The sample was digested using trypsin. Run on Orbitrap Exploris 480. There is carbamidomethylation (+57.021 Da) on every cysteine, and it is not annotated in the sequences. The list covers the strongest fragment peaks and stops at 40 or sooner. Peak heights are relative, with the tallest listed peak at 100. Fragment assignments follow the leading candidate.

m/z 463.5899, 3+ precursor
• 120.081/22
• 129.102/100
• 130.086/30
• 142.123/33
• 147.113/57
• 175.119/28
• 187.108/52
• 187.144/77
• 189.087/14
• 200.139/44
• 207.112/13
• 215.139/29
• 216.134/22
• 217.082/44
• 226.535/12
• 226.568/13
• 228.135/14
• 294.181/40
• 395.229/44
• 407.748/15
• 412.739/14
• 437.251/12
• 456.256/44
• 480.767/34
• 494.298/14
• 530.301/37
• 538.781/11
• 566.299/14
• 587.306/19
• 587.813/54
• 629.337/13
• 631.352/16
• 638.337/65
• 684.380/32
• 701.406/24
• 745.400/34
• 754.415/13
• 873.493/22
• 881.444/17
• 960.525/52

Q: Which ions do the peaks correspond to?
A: y(1) (147.11), y(2) (294.18), y(3) (395.23), y(4) (494.30), y(5) (631.35), y(6) (745.40), y(7) (873.49), y(7) 2+ (437.25), y(8) (960.53), y(8) 2+ (480.77), y(9) 2+ (530.30), y(10) 2+ (587.81), y(11) 2+ (638.34), b(2) (215.14), y(1)-H2O (129.10), y(1)-NH3 (130.09), y(11)-H2O 2+ (629.34), a(2) (187.14), internal VS (187.11), internal TD-CO (189.09), internal SK (216.13), internal TD (217.08), imm(F) (120.08)

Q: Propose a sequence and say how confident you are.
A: ITDVSKNHVTFK, probability 99%